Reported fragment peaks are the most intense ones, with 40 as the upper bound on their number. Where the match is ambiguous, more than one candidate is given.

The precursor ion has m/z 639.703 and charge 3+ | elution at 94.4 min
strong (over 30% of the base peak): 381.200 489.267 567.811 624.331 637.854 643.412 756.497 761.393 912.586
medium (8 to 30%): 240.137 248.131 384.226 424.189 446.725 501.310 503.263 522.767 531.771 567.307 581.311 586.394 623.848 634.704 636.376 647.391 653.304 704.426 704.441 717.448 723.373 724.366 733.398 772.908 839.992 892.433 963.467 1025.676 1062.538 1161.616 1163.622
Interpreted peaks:
y5: 586.39
y6: 643.41
y7: 756.50
y9: 912.59
y10: 1025.68
y12^2: 647.39
b2: 240.14
b6: 624.33
b7: 761.39
b7^2: 381.20
b8: 892.43
b8^2: 446.73
b9^2: 503.26
b10: 1062.54
b10^2: 531.77
b11: 1161.62
b11^2: 581.31
b12^2: 637.85
b14^2: 723.37
b15^2: 772.91
b10-H2O^2: 522.77
a7: 733.40
internal VIGN: 384.23
Top candidate: [Gln->pyro-Glu]-QKDGVLHMLGVIGNVLIK (0.99)
Modifications: cyclisation to pyroglutamate on the N-terminus; Formula: C87H149N23O23S; Calculated mass: 1916.0917 Da; Cleavages seen: 11 of 17; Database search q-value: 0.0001; Stretches of unproven order: Q1-K2, D3-L6, L16-K18

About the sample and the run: The sample under study is from Adineta vaga. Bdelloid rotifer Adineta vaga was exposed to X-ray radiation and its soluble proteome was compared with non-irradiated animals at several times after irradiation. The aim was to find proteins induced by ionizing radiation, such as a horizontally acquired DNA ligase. Experimental condition: material: whole animal soluble protein extract. The proteins underwent trypsin digestion. MS instrument: timsTOF Pro.